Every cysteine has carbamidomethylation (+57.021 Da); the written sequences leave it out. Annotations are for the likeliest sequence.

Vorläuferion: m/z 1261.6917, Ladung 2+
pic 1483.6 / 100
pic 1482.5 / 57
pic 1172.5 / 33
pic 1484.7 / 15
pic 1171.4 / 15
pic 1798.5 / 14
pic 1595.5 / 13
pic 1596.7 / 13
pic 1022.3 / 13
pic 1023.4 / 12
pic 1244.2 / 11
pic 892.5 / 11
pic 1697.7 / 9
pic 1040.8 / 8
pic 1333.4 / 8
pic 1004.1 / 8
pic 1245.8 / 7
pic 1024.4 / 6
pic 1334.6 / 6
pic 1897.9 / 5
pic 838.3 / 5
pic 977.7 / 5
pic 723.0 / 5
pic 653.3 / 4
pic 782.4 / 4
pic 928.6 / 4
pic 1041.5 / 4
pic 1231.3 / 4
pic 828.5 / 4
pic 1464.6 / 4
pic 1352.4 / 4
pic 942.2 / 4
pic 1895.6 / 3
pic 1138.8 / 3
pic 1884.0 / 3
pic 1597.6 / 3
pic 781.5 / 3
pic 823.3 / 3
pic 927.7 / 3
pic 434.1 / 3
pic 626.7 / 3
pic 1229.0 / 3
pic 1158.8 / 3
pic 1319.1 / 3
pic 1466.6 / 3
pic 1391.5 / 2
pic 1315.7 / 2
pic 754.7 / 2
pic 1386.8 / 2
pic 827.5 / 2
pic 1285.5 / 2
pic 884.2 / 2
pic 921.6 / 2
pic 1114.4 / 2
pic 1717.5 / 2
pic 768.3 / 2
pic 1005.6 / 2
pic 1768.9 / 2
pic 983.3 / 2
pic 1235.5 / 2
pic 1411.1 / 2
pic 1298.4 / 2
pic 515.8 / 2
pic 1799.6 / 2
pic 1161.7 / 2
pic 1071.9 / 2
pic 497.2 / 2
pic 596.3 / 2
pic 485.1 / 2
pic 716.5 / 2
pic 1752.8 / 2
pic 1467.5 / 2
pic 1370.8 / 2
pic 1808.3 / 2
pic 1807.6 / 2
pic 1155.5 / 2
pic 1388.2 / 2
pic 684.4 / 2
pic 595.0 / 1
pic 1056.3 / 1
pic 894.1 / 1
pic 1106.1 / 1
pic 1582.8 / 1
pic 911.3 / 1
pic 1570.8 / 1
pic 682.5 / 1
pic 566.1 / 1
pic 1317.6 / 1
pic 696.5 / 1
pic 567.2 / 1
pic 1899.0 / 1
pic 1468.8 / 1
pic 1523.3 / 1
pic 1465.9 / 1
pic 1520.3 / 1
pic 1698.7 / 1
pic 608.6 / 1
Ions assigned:
* 1114.4 = y9
* 1171.4 = y10
* 1482.5 = y13
* 1595.5 = y14
* 1768.9 = b17
* 1464.6 = y13-H2O
* 1022.3 = b10-H2O
* 1391.5 = b14-NH3
Best hit: LQVGEVVTTIPTIGFNVE[+14.0157]TVTYK
Conf.: 25%
Not ruled out: none

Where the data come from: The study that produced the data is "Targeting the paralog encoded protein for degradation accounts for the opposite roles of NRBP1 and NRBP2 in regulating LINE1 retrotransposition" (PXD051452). Sample species: Homo sapiens. Conditions of this sample: strain: MCF-7; material: cells; extract: immunoprecipitate, in-gel trypsin digest. The sample was digested using trypsin. MS2 resolution: low (0.5 m/z tolerance).